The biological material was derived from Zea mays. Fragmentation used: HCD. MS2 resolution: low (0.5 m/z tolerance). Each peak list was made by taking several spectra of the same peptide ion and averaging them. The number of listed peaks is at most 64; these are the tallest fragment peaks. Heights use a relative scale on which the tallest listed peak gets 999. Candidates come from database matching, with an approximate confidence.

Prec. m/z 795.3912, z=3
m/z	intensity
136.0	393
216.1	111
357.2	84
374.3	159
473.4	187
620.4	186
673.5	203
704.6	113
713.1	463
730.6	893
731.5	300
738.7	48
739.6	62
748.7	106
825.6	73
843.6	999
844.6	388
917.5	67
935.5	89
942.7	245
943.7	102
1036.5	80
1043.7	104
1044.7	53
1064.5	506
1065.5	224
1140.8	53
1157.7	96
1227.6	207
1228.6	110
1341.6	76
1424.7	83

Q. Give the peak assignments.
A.
y3 +AQR: 374.3
y4 +V: 473.4
y6 +SL: 673.5
y7 +G: 730.6
y8 +I: 843.6
y9 +V: 942.7
y10 +T: 1043.7
y11 +N: 1157.7
b5: 620.4
b8 +NNS: 935.5
b9 +E: 1064.5
b10 +Y: 1227.6
b11 +N: 1341.6
y3-NH3: 357.2
y8-H2O: 825.6
y11-NH3: 1140.8
b8-H2O: 917.5
b12-H2O: 1424.7
b12-H2O²⁺: 713.1
a9: 1036.5
y7 isotope: 731.5
y8 isotope: 844.6
y9 isotope: 943.7
y10 isotope: 1044.7
b9 isotope: 1065.5
b10 isotope: 1228.6

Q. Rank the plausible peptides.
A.
1. RNYADNNSEYNTVIGSLVAQR (prob. 0.99)